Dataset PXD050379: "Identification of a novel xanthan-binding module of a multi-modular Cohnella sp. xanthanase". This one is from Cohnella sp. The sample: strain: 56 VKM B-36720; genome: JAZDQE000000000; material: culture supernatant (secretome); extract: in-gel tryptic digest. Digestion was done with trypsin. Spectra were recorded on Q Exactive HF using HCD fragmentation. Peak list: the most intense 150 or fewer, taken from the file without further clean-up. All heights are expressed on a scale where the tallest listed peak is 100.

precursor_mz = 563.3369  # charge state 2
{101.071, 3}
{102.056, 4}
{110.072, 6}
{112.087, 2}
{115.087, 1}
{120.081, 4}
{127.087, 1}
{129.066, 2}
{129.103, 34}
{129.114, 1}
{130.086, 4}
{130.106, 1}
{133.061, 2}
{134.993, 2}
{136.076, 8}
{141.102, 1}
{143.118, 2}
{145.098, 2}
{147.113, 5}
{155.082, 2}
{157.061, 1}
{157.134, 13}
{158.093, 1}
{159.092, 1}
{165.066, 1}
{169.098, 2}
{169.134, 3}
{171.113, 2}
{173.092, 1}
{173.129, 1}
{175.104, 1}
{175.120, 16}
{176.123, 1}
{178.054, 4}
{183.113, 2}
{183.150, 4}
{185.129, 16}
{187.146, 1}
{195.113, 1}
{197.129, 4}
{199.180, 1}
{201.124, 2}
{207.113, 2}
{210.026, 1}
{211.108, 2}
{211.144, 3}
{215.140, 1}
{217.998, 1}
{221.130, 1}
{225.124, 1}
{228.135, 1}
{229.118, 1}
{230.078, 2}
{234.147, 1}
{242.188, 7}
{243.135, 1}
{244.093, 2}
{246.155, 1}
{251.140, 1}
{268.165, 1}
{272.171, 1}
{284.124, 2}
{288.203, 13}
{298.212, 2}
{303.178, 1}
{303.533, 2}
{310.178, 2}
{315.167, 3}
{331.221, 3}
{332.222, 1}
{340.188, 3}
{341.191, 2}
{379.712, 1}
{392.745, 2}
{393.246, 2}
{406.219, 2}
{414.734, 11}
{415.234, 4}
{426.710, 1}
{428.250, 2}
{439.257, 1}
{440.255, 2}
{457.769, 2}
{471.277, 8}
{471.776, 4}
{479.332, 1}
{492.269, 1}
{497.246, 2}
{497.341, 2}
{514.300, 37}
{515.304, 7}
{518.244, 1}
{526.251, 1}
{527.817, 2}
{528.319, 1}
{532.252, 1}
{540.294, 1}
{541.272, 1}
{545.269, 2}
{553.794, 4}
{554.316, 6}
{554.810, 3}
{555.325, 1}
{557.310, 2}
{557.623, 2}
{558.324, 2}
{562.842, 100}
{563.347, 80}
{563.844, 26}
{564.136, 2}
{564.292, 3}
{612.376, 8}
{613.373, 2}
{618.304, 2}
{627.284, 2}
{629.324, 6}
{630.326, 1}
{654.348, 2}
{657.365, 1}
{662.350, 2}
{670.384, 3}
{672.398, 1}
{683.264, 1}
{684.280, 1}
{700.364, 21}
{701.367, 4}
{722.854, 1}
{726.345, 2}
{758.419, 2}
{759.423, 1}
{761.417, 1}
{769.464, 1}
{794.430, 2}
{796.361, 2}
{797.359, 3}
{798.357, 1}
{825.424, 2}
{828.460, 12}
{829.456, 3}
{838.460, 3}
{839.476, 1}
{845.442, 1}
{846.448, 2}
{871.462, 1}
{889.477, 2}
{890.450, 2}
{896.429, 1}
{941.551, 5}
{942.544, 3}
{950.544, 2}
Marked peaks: 175.120 -> y(1)+ +R, 288.203 -> y(2)+ +L, 514.300 -> y(4)+ +PE, 629.324 -> y(5)+ +D, 315.167 -> y(5)++, 700.364 -> y(6)+ +A, 828.460 -> y(7)+ +K, 414.734 -> y(7)++, 941.551 -> y(8)+ +L, 471.277 -> y(8)++, 527.817 -> y(9)++ +L, 185.129 -> b(2)+ +AL, 298.212 -> b(3)+ +L, 497.341 -> b(5)+ +KA, 612.376 -> b(6)+ +D, 838.460 -> b(8)+ +PE, 158.093 -> y(1)-NH3+, 406.219 -> y(7)-NH3++, 479.332 -> b(5)-H2O+, 157.134 -> a(2)+, 215.140 -> int EL-CO, 225.124 -> int EL-H2O, 242.188 -> int LK, 243.135 -> int EL, 284.124 -> int ADP, 340.188 -> int PEL, 428.250 -> int LKAD, 102.056 -> immonium E, 112.087 -> immonium R-NH3, 129.114 -> immonium R, 176.123 -> y(1)+ isotope, 341.191 -> int PEL isotope, 415.234 -> y(7)++ isotope, 471.776 -> y(8)++ isotope, 515.304 -> y(4)+ isotope, 528.319 -> y(9)++ isotope, 630.326 -> y(5)+ isotope, 701.367 -> y(6)+ isotope, 829.456 -> y(7)+ isotope
Sequence: ALLKADPELR (secure, 99%)
Mods: none
Error: +3.5 ppm
Matched intensity: 34%
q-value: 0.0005
Neutral mass: 1124.659 Da
Order not shown by the fragments: P7-E8